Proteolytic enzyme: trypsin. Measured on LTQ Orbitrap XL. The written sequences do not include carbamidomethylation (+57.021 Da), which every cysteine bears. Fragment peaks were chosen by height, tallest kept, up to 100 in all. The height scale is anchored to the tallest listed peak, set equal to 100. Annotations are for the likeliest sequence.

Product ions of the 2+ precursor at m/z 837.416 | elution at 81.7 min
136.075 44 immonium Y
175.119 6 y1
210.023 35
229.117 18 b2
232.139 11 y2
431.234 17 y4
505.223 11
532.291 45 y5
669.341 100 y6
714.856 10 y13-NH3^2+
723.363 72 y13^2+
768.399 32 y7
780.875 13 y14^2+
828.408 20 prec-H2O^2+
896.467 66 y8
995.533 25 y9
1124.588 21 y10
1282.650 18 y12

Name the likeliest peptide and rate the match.
IDYGTEVQVHTAQGR
ID confidence: 0.99

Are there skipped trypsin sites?
No.